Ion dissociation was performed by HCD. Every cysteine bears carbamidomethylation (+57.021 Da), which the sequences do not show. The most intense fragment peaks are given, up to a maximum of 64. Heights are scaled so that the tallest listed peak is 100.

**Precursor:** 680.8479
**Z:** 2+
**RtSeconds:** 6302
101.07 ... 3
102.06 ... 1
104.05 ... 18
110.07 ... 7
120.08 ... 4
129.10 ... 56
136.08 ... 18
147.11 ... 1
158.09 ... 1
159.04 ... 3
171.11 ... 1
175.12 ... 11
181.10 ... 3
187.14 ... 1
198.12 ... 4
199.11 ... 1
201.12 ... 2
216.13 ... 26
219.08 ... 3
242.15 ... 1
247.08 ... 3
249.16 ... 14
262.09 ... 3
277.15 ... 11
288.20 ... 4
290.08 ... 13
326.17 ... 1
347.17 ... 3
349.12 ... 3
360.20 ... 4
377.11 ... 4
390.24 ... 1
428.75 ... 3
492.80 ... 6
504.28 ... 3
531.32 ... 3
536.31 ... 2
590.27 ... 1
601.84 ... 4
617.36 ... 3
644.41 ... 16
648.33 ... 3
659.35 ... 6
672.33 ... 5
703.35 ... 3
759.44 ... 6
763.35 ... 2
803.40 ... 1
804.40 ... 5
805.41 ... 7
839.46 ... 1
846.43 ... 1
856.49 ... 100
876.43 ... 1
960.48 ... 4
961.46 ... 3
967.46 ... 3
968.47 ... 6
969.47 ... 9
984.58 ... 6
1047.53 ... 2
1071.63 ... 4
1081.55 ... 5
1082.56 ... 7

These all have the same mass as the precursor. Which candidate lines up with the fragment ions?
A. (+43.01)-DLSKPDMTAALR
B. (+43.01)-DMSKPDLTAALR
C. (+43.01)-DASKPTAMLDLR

Choice B, (+43.01)-DMSKPDLTAALR.

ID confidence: 0.99
Matched peaks:
mz,ion
104.05,immonium M
158.09,y1-NH3
159.04,b1
175.12,y1
198.12,internal SK-H2O
216.13,internal SK
219.08,internal MS
262.09,a2
288.20,y2
290.08,b2
326.17,internal PDL
347.17,internal MSK
349.12,a3
377.11,b3
428.75,y8 2+
492.80,y9 2+
531.32,y5
536.31,y10 2+
601.84,y11 2+
644.41,y6
672.33,prec-NH3 2+
759.44,y7
839.46,y8-NH3
856.49,y8
984.58,y9